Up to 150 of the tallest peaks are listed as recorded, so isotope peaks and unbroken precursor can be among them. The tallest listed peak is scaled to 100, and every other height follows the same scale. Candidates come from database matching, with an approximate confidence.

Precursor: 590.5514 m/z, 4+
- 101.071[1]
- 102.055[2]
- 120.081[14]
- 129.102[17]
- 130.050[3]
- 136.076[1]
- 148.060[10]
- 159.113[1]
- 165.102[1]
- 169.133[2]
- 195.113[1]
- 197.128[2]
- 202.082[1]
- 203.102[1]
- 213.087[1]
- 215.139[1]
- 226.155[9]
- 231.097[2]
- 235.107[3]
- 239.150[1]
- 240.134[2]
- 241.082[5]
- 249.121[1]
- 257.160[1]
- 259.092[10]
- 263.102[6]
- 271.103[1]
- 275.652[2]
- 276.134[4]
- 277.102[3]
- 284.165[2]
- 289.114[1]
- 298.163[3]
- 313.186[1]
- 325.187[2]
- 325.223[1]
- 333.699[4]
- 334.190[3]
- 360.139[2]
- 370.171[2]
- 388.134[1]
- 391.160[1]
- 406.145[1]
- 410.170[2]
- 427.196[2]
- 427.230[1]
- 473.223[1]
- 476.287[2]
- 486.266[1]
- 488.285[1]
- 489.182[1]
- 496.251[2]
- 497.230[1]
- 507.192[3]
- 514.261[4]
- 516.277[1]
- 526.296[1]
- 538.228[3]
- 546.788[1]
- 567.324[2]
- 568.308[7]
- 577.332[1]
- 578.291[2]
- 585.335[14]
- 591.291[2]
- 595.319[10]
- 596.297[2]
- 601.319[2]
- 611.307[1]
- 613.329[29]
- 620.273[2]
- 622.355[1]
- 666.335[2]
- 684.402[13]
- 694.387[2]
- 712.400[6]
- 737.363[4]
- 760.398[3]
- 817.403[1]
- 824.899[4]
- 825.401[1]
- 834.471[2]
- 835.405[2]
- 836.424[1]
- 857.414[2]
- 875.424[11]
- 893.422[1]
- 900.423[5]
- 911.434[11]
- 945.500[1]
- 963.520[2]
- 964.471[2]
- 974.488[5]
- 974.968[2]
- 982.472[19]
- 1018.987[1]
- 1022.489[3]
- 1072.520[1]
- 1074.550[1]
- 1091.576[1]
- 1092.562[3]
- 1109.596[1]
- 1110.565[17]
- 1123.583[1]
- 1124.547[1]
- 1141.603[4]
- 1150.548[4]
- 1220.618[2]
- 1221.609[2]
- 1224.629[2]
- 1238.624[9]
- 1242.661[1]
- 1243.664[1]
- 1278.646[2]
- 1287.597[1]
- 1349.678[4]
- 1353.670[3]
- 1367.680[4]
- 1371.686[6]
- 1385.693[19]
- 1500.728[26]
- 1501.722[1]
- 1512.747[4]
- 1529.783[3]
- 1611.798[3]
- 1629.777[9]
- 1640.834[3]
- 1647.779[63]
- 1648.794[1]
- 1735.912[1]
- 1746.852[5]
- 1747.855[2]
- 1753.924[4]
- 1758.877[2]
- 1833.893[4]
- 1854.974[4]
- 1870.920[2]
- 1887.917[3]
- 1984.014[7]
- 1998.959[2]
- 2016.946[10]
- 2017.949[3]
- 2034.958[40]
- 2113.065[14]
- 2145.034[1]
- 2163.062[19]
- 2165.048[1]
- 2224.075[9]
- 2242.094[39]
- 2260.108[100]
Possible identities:
#1 VPKSNSVFDFQKAYKLTEEE (very strong, 99%)
Modified residues: none | Formula: C107H163N25O35 | Calculated monoisotopic mass: 2358.1743 Da | Precursor error: +0.9 ppm | Matched intensity: 73% | Bond coverage: 17 of 19 | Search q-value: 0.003 | Species: Homo sapiens | Measured neutral mass: 2358.176 Da | Stretches of unproven order: S4-N5, Y14-K15
Peaks accounted for:
101.071 imm(Q)
102.055 imm(E)
120.081 imm(F)
130.050 y1-H2O
136.076 imm(Y)
148.060 y1
169.133 a2
197.128 b2
202.082 internal-SN
203.102 internal-TE-CO
213.087 internal-TE-H2O
215.139 internal-LT
226.155 internal-PK
231.097 internal-TE
235.107 internal-AY
257.160 internal-QK
259.092 y2-H2O
263.102 internal-FD
271.103 internal-SNS-H2O
276.134 internal-FQ
277.102 y2
289.114 internal-SNS
298.163 b6-H2O^2+
313.186 internal-PKS
325.223 b3
360.139 internal-TEE
388.134 y3-H2O
391.160 internal-DFQ
406.145 y3
410.170 internal-FDF
427.230 internal-PKSN
473.223 internal-LTEE
476.287 internal-AYKL
489.182 y4-H2O
507.192 y4
514.261 internal-PKSNS
526.296 b5
538.228 internal-FDFQ
585.335 a6
595.319 b6-H2O
596.297 b6-NH3
611.307 y10-NH3^2+
613.329 b6
620.273 y5
684.402 a7
694.387 b7-H2O
712.400 b7
893.422 y7-H2O
911.434 y7
974.488 b9
982.472 y8
1092.562 y9-H2O
1110.565 y9
1220.618 y10-H2O
1238.624 y10
1367.680 y11-H2O
1385.693 y11
1500.728 y12
1501.722 y12 isotope
1629.777 y13-H2O
1647.779 y13
1648.794 y13 isotope
1746.852 y14
1747.855 y14 isotope
1833.893 y15
2016.946 y17-H2O
2017.949 y17-H2O isotope
2034.958 y17
2145.034 y18-H2O
2163.062 y18
2242.094 y19-H2O
2260.108 y19

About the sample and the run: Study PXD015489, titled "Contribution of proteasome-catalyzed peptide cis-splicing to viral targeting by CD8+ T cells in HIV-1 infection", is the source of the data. The sample was obtained from Homo sapiens. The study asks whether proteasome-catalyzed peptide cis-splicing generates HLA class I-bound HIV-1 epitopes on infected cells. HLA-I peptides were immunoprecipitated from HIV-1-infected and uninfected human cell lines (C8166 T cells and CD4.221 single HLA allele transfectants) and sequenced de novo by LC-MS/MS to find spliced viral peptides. Conditions of this sample: strain: CD4.221 HLA-C*03:03 transfectant; material: B cell line cells; treatment: HIV-1 NL4-3 infection; extract: HLA class I-bound peptides (W6/32 immunoprecipitation). The experiment did not involve protease digestion of the sample. Instrument: Orbitrap Fusion Lumos.